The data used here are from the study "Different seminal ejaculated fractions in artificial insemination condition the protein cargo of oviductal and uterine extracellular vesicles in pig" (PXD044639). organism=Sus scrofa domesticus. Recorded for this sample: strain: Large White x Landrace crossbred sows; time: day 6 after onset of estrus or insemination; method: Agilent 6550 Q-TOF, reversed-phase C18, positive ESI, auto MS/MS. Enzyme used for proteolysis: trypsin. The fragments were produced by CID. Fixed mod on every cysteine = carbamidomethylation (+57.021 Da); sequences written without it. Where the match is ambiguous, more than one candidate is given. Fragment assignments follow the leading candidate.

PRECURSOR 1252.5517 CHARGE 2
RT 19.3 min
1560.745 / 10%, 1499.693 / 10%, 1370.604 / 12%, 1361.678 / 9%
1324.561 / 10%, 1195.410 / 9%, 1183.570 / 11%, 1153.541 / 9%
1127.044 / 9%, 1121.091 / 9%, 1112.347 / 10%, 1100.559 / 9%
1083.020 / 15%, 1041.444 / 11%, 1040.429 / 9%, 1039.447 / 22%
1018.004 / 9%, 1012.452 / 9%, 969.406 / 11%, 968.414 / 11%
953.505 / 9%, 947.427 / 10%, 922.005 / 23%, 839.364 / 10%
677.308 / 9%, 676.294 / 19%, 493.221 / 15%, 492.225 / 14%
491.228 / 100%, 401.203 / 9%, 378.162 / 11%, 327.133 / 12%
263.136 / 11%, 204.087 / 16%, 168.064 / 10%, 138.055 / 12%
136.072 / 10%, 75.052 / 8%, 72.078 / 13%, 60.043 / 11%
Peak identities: 491.228: y4, 839.364: y7, 968.414: y8, 1039.447: y9, 1499.693: y13, 263.136: b2, 378.162: b3, 677.308: y12-NH3 2+, 60.043: imm S, 72.078: imm V
Possible identities:
1) VYDYYETAEFAIAEYNAPCSK (prob. 0.90)
Calculated mass: 2503.0890 Da; Error: -0.0 ppm; Explained intensity: 38%; Bond coverage: 7 of 20; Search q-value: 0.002; Measured neutral mass: 2503.089 Da; Order taken from the database: V1-Y2, Y4-A8, E9-I12, Y15-A17, P18-K21